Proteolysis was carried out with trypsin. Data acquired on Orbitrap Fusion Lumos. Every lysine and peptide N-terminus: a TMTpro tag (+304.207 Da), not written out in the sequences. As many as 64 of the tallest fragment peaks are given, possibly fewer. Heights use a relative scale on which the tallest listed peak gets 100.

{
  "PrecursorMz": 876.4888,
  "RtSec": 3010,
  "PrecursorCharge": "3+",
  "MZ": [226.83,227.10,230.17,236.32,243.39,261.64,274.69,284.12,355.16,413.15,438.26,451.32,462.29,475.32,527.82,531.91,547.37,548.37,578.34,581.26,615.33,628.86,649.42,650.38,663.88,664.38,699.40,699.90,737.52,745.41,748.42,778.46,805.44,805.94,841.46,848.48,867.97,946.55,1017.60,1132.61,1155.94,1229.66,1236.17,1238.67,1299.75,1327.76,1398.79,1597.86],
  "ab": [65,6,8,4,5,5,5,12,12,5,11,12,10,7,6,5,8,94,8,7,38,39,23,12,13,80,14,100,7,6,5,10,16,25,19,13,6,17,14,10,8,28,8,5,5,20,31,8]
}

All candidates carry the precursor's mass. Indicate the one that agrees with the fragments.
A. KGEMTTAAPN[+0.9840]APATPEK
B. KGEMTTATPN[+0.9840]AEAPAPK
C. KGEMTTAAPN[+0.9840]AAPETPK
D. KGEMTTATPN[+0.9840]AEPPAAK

(C)
b and y ions with a match: 19 for A, 10 for B, 23 for C and 8 for D.

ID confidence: very strong
Assigned peaks:
227.10 int PE
274.69 y2²⁺
284.12 int APN[+0.9840]
355.16 int AAPN[+0.9840]
438.26 y5²⁺
451.32 y1
462.29 b3²⁺
527.82 b4²⁺
548.37 y2
578.34 b5²⁺
581.26 int PN[+0.9840]AAPE
615.33 y9²⁺
628.86 b6²⁺
649.42 y3
664.38 b7²⁺
699.90 b8²⁺
737.52 b1
748.42 b9²⁺
778.46 y4
805.94 b10²⁺
841.46 b11²⁺
867.97 b12-H2O²⁺
946.55 y6
1017.60 y7
1132.61 y8
1229.66 y9
1299.75 a7
1327.76 b7
1398.79 b8